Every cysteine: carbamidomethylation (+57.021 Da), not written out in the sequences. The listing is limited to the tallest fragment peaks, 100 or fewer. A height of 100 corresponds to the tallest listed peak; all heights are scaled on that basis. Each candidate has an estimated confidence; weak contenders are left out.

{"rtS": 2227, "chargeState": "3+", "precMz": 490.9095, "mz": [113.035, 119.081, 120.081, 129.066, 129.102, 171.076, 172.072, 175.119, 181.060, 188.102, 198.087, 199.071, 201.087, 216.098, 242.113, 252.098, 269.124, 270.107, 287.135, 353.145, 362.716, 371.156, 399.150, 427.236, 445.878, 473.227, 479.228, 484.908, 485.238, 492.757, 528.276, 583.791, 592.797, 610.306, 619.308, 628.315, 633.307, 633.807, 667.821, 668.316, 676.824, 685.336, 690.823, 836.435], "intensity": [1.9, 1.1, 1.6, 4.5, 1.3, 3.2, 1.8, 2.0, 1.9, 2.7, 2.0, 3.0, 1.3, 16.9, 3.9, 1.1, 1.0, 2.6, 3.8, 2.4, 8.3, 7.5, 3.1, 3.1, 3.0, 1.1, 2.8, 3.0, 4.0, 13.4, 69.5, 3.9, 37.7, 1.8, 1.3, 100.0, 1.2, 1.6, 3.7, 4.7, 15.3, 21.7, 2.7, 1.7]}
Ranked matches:
* TNAEAMEVRFFR [firm]
Molecular formula: C64H99N19O19S; Theoretical neutral mass: 1469.7085 Da; Share of listed intensity explained: 86%; Bonds covered: 8 of 11; Precursor neutral mass: 1469.707 Da; Residues the ladder does not order: V8-F11
Peak annotations: 120.08 imm F, 175.12 y1, 188.10 a2, 198.09 b2-H2O, 199.07 b2-NH3, 201.09 int. AE, 216.10 b2, 269.12 b3-H2O, 270.11 b3-NH3, 287.14 b3, 362.72 y5^2, 399.15 b4-NH3, 427.24 y6^2, 484.91 precursor-H2O^3, 485.24 precursor-NH3^3, 492.76 y7^2, 528.28 y8^2, 583.79 y9-H2O^2, 592.80 y9^2, 619.31 y10-H2O^2, 628.32 y10^2, 676.82 y11-NH3^2, 685.34 y11^2, 836.44 y6-NH3

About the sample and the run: The fragmentation method was HCD. The peptides are synthetic standards.